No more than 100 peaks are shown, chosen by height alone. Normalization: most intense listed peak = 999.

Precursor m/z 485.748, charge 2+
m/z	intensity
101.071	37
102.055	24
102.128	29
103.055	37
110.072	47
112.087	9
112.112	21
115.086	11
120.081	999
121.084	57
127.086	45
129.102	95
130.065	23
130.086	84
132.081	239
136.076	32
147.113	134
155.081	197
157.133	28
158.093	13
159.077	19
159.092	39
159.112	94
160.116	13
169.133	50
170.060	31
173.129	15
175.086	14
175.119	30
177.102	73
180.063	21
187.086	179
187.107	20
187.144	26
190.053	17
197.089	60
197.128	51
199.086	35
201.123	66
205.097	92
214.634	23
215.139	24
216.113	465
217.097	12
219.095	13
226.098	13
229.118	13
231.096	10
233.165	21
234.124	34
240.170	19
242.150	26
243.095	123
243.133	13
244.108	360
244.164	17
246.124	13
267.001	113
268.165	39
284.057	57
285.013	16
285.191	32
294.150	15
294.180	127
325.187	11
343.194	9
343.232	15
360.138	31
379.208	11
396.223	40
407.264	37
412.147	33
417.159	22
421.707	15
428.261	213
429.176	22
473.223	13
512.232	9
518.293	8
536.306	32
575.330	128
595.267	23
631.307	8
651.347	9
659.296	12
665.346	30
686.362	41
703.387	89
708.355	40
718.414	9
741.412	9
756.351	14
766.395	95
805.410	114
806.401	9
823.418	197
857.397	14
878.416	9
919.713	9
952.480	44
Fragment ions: [(147.113, "y1"), (294.180, "y2"), (407.264, "y3"), (536.306, "y4"), (665.346, "y5"), (766.395, "y6"), (823.418, "y7"), (205.097, "b2"), (129.102, "y1-H2O"), (130.086, "y1-NH3"), (518.293, "y4-H2O"), (805.410, "y7-H2O"), (187.086, "b2-H2O"), (659.296, "b6-H2O"), (177.102, "a2"), (360.138, "int(TEE)"), (417.159, "int(GTEE)"), (473.223, "int(TEEL)"), (102.055, "E immonium"), (120.081, "F immonium"), (121.084, "F immonium isotope")]
Candidates, best first:
* FGTEELFK, very strong, 99%
Calculated monoisotopic mass: 969.4807 Da
Bond coverage: 7 of 7
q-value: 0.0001
Neutral mass: 969.481 Da
Order not fixed by the main ion series: none

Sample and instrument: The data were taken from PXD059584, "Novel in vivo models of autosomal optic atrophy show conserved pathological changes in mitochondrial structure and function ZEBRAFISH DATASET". Biological source: Danio rerio. Conditions of this sample: material: larval heads. Proteins were digested with trypsin. Run on Q Exactive. Fragment m/z values are singly charged equivalents where a charge could be assigned, and as recorded otherwise.